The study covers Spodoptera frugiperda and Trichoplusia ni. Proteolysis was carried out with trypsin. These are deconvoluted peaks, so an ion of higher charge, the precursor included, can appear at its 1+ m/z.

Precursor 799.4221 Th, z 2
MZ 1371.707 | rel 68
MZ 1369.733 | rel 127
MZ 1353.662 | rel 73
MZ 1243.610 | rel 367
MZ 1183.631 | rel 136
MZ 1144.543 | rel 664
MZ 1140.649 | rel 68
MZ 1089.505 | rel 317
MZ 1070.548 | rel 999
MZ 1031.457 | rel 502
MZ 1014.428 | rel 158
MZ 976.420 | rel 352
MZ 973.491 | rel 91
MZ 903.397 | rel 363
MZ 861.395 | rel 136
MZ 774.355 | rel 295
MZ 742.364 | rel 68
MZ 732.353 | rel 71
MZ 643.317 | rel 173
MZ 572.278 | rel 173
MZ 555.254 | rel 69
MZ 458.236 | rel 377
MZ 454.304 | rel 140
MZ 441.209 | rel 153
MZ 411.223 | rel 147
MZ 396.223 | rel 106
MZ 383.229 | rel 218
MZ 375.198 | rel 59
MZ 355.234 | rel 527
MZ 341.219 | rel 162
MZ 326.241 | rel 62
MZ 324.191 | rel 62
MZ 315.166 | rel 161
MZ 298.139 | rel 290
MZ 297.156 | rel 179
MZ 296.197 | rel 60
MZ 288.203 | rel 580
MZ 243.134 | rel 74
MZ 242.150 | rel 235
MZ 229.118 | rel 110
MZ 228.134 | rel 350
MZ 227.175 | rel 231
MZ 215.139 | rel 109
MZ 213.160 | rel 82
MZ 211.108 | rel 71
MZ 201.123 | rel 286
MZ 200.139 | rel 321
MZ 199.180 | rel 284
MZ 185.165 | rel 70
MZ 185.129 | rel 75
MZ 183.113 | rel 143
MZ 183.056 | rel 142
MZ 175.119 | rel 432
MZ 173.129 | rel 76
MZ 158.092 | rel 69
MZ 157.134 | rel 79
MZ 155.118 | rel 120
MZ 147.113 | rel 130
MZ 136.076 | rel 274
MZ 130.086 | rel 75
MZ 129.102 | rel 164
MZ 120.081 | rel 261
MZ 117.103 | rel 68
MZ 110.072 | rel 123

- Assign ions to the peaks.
  m/z 175.119: y1
m/z 458.236: y4
m/z 572.278: y5
m/z 643.317: y6
m/z 774.355: y7
m/z 903.397: y8
m/z 1031.457: y9
m/z 1144.543: y10
m/z 1243.610: y11
m/z 227.175: b2
m/z 355.234: b3
m/z 454.304: b4
m/z 158.092: y1-NH3
m/z 441.209: y4-NH3
m/z 555.254: y5-NH3
m/z 1014.428: y9-NH3
m/z 1353.662: y12-H2O
m/z 199.180: a2
m/z 341.219: int(LQV)

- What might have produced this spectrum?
  LLQVLQEMANPGER, probability 0.99